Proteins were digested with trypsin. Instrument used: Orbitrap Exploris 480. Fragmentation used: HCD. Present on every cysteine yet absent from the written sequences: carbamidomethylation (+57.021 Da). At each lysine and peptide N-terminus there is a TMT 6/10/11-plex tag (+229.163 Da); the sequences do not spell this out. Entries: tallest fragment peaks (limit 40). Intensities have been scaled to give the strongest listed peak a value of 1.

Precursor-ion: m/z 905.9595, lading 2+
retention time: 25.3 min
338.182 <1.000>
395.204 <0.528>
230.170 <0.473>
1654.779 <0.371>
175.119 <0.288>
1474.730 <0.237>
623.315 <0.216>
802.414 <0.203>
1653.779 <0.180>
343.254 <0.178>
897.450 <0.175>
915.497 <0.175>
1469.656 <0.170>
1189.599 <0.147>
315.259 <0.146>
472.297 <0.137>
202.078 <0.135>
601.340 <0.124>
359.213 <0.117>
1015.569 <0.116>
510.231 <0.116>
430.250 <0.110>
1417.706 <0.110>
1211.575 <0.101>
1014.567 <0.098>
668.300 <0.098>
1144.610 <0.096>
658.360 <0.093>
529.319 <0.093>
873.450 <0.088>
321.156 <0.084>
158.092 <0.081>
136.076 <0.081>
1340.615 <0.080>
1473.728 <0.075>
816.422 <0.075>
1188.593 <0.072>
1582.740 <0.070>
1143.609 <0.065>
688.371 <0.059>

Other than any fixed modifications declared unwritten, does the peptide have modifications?
No, none.

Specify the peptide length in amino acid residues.
It has 13 residues.

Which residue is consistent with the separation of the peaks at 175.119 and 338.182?
The match is tyrosine (Y): gap 163.063, residue mass 163.063.

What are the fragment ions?
ion	m/z
y(1)+	175.119
y(2)+	338.182
y(5)+	668.300
b(1)+	343.254
b(2)+	472.297
b(3)+	601.340
b(4)+	688.371
b(5)+	802.414
b(6)+	915.497
b(7)+	1014.567
b(8)+	1143.609
b(11)+	1473.728
y(1)-NH3+	158.092
y(2)-NH3+	321.156
a(1)+	315.259
precursor-NH3++	897.450
immonium Y	136.076
cleaved tag	230.170
b(7)+ 13C	1015.569

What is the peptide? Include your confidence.
1) IEESNIVETNDYR	0.90

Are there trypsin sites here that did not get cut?
None present.

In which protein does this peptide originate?
ABC transporter ATPase (EG352_13745, A0AAD0Z0R7, Chryseobacterium indologenes), residues 3 to 15; it is shared, with other genes numbering 2.

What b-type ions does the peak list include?
b1, b2, b3, b4, b5, b6, b7, b8 and b11.

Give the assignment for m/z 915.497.
The ion b(6)+ accounts for m/z 915.497: the first 6 residues (IEESNI), charge 1+.